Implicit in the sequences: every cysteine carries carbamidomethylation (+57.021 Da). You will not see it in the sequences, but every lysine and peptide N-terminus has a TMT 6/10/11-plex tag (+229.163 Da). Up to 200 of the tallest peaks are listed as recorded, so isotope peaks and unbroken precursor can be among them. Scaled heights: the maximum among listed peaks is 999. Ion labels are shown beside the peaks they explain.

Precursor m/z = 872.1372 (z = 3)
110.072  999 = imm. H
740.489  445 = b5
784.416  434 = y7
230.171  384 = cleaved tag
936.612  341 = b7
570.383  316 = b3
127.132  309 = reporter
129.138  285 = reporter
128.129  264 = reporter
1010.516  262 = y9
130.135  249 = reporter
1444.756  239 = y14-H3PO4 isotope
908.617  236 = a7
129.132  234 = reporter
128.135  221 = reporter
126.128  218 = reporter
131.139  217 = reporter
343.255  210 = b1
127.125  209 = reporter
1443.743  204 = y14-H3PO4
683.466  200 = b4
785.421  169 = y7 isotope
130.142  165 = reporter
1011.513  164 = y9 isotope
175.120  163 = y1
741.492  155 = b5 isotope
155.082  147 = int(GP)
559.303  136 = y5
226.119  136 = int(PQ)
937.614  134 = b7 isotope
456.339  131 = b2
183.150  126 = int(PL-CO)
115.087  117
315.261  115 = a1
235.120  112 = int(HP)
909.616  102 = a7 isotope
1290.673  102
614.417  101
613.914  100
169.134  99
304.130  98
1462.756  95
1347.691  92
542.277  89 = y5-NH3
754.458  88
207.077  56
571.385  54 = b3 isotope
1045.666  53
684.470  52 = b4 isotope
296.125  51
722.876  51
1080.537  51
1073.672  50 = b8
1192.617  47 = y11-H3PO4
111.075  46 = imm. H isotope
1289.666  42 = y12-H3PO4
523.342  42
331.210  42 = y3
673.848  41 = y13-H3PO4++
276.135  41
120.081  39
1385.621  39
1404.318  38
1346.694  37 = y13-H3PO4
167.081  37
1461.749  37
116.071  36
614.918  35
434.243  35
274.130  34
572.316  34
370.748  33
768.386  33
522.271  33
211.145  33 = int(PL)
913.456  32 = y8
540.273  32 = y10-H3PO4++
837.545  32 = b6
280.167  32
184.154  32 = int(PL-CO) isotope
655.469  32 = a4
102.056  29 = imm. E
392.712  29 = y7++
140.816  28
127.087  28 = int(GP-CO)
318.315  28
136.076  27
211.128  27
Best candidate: IINLGPVHPGPLS[+79.9663]PEPQPMGVR - 99%
Mods: phosphorylation on S13; Formula: C112[13C]4H190N30[15N]O33PS; Calculated mass: 2613.3705 Da; Error: +7.4 ppm; Share of listed intensity explained: 83%; Bond coverage: 14 of 21; Measured neutral mass: 2613.390 Da; Order not fixed by the main ion series: P9-S13, P16-Q17, P18-M19, G20-V21

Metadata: Sample: Mus musculus. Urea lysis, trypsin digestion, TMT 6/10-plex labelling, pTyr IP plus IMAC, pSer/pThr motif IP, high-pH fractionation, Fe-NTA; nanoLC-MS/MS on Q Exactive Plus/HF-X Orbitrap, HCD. Recorded for this sample: method: TMT labelled, phosphopeptide enrichment, LC-MS/MS. Enzyme used for proteolysis: trypsin. Ion dissociation was performed by HCD.